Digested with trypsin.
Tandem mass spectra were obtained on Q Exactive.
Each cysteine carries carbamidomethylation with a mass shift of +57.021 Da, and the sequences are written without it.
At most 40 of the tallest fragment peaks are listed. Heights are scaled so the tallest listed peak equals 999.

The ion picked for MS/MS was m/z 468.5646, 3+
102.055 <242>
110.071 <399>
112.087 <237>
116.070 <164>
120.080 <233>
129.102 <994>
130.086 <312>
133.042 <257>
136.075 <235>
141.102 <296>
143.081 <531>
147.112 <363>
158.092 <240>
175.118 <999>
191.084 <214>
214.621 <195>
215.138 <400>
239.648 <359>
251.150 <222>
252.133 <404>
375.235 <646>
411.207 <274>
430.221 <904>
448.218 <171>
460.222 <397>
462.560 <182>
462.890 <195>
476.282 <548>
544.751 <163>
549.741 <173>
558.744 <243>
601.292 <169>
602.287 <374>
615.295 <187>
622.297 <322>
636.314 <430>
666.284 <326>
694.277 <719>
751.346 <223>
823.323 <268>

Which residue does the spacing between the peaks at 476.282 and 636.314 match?
For a gap of 160.032, the match is cysteine (C) with carbamidomethylation, with residue mass 160.031.

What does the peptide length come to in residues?
11 amino acid residues.

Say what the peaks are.
imm. E 102.055, imm. R-NH3 112.087, imm. C(cam) 133.042, y1-NH3 158.092, y1 175.118, b3++ 214.621, y3 375.235, b3-NH3 411.207, y10+++ 430.221, parent-H2O+++ 462.560, parent-NH3+++ 462.890, y4 476.282, b9-H2O++ 549.741, b9++ 558.744, b10++ 615.295, y5 636.314, b6-NH3 751.346

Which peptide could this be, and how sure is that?
DRRPENCTSLR (confidence 0.99)